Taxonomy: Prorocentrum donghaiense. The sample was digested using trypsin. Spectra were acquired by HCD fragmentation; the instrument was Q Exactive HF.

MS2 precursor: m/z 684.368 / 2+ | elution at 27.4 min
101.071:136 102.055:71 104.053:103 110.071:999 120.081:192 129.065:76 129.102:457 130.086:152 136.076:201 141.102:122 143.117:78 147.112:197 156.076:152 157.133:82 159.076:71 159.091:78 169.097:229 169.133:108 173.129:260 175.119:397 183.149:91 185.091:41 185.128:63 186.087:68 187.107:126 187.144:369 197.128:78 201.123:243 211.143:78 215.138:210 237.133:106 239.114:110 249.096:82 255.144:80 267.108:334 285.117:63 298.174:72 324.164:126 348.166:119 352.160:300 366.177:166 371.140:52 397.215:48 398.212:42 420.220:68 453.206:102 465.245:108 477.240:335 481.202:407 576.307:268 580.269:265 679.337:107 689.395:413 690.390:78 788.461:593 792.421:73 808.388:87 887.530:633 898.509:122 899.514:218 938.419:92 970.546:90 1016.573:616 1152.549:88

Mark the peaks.
- 102.055: immonium E
- 110.071: immonium H
- 175.119: y1
- 187.107: a2
- 237.133: internal VH
- 239.114: internal HE-CO
- 249.096: internal HE-H2O
- 267.108: internal HE
- 324.164: a3
- 348.166: internal VHE-H2O
- 352.160: b3
- 366.177: internal VHE
- 420.220: y4
- 453.206: a4
- 465.245: internal VHEV
- 477.240: y5
- 481.202: b4
- 576.307: y6
- 580.269: b5
- 679.337: b6
- 689.395: y7
- 788.461: y8
- 792.421: b7
- 887.530: y9
- 1016.573: y10

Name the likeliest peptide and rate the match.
{"N[Deamidated]VHEVVLVGGSTR": "firm"}

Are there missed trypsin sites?
Missed sites: 0.

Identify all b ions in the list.
b3, b4, b5, b6 and b7.